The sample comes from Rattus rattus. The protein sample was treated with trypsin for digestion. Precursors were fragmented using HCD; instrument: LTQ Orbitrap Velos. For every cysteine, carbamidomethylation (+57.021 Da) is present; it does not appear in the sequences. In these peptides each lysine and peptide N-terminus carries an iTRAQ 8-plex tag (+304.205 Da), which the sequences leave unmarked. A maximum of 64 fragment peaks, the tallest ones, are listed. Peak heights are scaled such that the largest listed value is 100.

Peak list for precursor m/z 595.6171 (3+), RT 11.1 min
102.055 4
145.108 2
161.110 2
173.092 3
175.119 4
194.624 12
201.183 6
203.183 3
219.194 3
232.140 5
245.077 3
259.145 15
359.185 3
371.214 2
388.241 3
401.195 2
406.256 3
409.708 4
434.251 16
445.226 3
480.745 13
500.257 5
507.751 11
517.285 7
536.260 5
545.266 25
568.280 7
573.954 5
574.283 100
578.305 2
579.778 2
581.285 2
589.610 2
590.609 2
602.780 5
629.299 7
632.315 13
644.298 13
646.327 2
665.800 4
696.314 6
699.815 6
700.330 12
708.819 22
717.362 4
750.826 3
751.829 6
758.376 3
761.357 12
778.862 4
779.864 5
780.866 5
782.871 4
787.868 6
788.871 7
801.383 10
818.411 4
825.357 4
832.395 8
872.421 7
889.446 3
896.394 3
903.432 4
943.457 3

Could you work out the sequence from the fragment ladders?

Neutral mass 1783.829 Da (precursor m/z 595.6171, 3+).

y ladder as read from the C-terminus, with water plus a proton (19.018) as the base:
y1 175.119: +156.101 = R
y2 232.140: +57.021 = G
y3 388.241: +156.101 = R
y4 517.285: +129.044 = E
y5 646.327: +129.042 = E
y6 717.362: +71.035 = A
y7 818.411: +101.049 = T
y8 889.446: +71.035 = A
Remaining mass between the last y ion and MH+: 895.39 = an unassigned stretch

b ladder, starting at 1.007 for a proton, read from the N-terminus:
b1 434.251: +433.244 = E with the terminal +304.21
b2 581.285: +147.034 = M(+15.99)
b3 696.314: +115.029 = D
b4 825.357: +129.043 = E
b5 896.394: +71.037 = A

The matched peptide reads EM(ox)DEAATAEERGR and has a calculated mass of 1783.831 Da.

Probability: 0.99
Peak identities: 175.12 y1, 232.14 y2, 388.24 y3, 194.62 y3(2+), 517.29 y4, 259.15 y4(2+), 646.33 y5, 717.36 y6, 359.19 y6(2+), 818.41 y7, 409.71 y7(2+), 889.45 y8, 445.23 y8(2+), 480.75 y9(2+), 545.27 y10(2+), 602.78 y11(2+), 434.25 b1, 581.29 b2, 696.31 b3, 825.36 b4, 896.39 b5, 371.21 y3-NH3, 500.26 y4-NH3, 629.30 y5-NH3, 700.33 y6-NH3, 801.38 y7-NH3, 401.20 y7-NH3(2+), 872.42 y8-NH3, 943.46 y9-NH3, 536.26 y10-H2O(2+), 632.32 b3-CH4SO, 761.36 b4-CH4SO, 832.40 b5-CH4SO, 903.43 b6-CH4SO, 406.26 a1, 574.28 precursor-CH4SO(3+), 589.61 precursor-H2O(3+), 173.09 AT internal, 245.08 DE internal, 102.06 immonium E